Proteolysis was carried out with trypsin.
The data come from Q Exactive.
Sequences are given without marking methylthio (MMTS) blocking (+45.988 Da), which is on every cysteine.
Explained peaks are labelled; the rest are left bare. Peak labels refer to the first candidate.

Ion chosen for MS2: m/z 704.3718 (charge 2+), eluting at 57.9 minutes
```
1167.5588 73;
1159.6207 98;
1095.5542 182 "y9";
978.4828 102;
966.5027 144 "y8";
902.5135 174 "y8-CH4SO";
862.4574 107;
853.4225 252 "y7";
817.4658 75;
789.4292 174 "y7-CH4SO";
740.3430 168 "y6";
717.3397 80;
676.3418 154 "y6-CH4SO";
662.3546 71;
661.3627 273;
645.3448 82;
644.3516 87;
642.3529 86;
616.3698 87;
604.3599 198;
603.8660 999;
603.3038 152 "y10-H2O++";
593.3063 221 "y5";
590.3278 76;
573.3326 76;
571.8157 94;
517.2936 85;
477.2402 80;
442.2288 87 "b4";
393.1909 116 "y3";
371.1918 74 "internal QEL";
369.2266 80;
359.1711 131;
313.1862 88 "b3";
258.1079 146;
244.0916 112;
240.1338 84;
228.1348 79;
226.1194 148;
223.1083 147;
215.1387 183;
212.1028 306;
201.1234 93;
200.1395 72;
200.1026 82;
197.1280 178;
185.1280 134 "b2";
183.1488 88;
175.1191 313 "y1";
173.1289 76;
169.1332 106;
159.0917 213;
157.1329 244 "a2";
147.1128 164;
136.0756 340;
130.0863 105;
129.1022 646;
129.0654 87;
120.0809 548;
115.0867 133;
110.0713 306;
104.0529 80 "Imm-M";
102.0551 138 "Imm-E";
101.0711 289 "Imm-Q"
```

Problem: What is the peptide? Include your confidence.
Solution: LAQELLM(ox)SLSMR
Assignment confidence: 0.99

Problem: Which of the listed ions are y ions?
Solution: y1, y3, y5, y6, y7, y8 and y9.